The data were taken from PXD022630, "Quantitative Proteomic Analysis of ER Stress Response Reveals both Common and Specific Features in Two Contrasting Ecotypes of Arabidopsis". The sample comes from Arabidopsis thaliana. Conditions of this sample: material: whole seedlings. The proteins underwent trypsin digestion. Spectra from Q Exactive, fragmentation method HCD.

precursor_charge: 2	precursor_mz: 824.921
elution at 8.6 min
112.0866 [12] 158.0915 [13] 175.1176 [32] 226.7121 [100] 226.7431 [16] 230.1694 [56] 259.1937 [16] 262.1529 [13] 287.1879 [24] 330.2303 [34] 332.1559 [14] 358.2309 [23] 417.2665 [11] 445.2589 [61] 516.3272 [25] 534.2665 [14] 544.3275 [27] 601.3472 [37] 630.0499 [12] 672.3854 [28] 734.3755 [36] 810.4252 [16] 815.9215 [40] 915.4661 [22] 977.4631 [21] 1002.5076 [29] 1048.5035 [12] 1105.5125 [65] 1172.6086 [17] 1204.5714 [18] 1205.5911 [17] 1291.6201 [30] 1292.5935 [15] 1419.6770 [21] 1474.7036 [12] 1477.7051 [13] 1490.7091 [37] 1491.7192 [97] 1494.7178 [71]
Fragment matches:
175.1176 → y1
262.1529 → y2
534.2665 → y5
734.3755 → y7
977.4631 → y10
1048.5035 → y11
1105.5125 → y12
1204.5714 → y13
1291.6201 → y14
287.1879 → b1
358.2309 → b2
445.2589 → b3
544.3275 → b4
601.3472 → b5
672.3854 → b6
915.4661 → b9
1002.5076 → b10
1172.6086 → b12
1474.7036 → b15
158.0915 → y1-NH3
332.1559 → y3-NH3
259.1937 → a1
330.2303 → a2
417.2665 → a3
516.3272 → a4
815.9215 → p-H2O²⁺
112.0866 → imm(R-NH3)
230.1694 → cleaved tag
1205.5911 → y13 isotope
Plausible peptides:
#1 [+229.1629]-GASVGAGGESLGQSSR (0.99)
Mods: a TMT 6/10/11-plex tag on the N-terminus
Calculated mass: 1647.8379 Da
Share of listed intensity explained: 66%
Backbone bonds with an ion: 12 of 15